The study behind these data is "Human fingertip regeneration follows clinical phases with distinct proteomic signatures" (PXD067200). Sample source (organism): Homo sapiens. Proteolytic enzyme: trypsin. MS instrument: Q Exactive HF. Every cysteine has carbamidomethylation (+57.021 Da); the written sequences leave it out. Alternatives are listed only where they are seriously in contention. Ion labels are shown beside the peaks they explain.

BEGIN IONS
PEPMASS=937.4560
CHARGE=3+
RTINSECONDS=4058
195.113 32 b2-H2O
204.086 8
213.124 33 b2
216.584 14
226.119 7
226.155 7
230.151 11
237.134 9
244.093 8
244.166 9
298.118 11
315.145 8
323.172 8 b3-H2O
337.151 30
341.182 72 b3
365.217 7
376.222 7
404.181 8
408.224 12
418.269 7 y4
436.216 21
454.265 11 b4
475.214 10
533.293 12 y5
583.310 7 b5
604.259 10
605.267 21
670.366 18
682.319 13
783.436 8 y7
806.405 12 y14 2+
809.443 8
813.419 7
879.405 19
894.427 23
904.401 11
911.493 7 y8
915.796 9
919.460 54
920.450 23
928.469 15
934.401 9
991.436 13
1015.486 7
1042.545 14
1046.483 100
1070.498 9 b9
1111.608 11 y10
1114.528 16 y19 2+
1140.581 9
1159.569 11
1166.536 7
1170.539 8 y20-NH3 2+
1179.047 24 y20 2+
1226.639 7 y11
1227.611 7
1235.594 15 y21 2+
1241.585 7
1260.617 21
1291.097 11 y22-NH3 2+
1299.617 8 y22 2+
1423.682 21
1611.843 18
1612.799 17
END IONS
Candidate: [Acetyl]-VAQLEAQCQEPCKDTVQIHDITGK 85%
PTMs: acetylation on the N-terminus
Elemental formula: C117H192N34O42S2
Cleavages seen: 12 of 23
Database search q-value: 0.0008
Protein's organism: Homo sapiens